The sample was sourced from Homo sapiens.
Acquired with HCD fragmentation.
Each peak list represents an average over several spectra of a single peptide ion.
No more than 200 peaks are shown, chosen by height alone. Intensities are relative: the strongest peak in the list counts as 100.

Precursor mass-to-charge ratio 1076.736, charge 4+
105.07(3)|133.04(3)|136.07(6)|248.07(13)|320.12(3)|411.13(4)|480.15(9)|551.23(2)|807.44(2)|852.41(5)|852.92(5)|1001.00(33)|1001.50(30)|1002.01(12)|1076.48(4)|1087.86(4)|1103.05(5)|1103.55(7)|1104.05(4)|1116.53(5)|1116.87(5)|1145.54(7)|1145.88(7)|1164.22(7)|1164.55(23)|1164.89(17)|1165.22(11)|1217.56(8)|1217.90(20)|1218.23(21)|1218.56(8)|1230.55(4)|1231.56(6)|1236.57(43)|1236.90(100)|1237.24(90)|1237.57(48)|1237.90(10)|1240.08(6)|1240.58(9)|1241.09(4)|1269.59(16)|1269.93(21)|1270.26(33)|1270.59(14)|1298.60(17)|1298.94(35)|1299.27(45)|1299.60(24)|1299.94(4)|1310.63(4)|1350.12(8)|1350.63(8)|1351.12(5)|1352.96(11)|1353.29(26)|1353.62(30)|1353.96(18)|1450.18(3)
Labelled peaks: 133.04 immonium C(cam), 136.07 immonium Y, 248.07 b(2), 411.13 b(3), 480.15 b(4)-H2O, 807.44 y(7), 852.41 y(15)^2+, 852.92 y(15)^2+ isotope, 1001.00 y(18)^2+, 1001.50 y(18)^2+ isotope, 1002.01 y(18)^2+ 2nd isotope, 1103.05 y(20)^2+, 1103.55 y(20)^2+ isotope, 1104.05 y(20)^2+ 2nd isotope, 1164.22 y(33)^3+, 1164.55 y(33)^3+ isotope, 1164.89 y(33)^3+ 2nd isotope, 1165.22 y(33)^3+ 3rd isotope, 1217.56 y(34)^3+, 1217.90 y(34)^3+ isotope, 1218.23 y(34)^3+ 2nd isotope, 1218.56 y(34)^3+ 3rd isotope, 1231.56 y(23)-NH3^2+, 1236.57 y(35)^3+, 1236.90 y(35)^3+ isotope, 1237.24 y(35)^3+ 2nd isotope, 1237.57 y(35)^3+ 3rd isotope, 1240.08 y(23)^2+, 1240.58 y(23)^2+ isotope, 1241.09 y(23)^2+ 2nd isotope, 1269.59 y(36)^3+, 1269.93 y(36)^3+ isotope, 1270.26 y(36)^3+ 2nd isotope, 1270.59 y(36)^3+ 3rd isotope, 1298.60 y(37)^3+, 1298.94 y(37)^3+ isotope, 1299.27 y(37)^3+ 2nd isotope, 1299.60 y(37)^3+ 3rd isotope, 1310.63 y(11)-NH3, 1350.12 y(25)^2+, 1350.63 y(25)^2+ isotope, 1351.12 y(25)^2+ 2nd isotope, 1352.96 y(38)^3+, 1353.29 y(38)^3+ isotope, 1353.62 y(38)^3+ 2nd isotope, 1353.96 y(38)^3+ 3rd isotope, 1450.18 y(27)^2+
Top hit: SC[Carbamidomethyl]YSVGC[Carbamidomethyl]GSSGFRSLGYGGC[Carbamidomethyl]GFPSLGYGVGFC[Carbamidomethyl]RPTYLASR - 0.90
Explained intensity: 94%; Bonds covered: 13 of 39; Protein's organism: Homo sapiens